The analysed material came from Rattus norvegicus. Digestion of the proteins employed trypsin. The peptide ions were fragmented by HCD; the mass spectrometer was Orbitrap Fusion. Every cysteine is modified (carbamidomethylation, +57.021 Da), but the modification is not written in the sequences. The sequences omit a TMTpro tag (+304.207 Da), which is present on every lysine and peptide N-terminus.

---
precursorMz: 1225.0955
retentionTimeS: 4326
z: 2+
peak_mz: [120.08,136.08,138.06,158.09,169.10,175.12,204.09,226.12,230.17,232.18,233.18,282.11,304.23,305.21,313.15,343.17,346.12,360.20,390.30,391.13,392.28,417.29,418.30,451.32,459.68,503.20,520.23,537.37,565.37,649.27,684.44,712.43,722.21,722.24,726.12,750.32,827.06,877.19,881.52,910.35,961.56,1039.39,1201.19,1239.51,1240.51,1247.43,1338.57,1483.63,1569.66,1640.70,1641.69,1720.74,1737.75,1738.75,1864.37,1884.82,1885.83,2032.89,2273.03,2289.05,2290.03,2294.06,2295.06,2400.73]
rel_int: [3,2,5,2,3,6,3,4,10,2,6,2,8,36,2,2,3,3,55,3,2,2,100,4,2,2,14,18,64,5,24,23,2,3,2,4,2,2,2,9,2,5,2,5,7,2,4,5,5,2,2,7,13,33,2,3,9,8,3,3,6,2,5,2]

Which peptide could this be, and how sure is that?
LFFPASGSVSIECTECGQR - 99%

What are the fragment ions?
175.12 = y1, 360.20 = y3, 520.23 = y4, 649.27 = y5, 750.32 = y6, 910.35 = y7, 1039.39 = y8, 1239.51 = y10, 1338.57 = y11, 1569.66 = y14, 1640.70 = y15, 1737.75 = y16, 1884.82 = y17, 418.30 = b1, 565.37 = b2, 712.43 = b3, 158.09 = y1-NH3, 343.17 = y3-NH3, 503.20 = y4-NH3, 1720.74 = y16-NH3, 390.30 = a1, 537.37 = a2, 684.44 = a3, 169.10 = internal PA, 313.15 = internal PASG, 346.12 = internal CGQ, 391.13 = internal ECT, 120.08 = immonium F, 305.21 = intact tag, 1240.51 = y10 13C, 1641.69 = y15 13C

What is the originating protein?
Deubiquitinating protein VCPIP1 (Vcpip1, Q8CF97), residues 57 to 75.

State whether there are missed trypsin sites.
No missed cleavages.

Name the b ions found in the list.
b1, b2 and b3.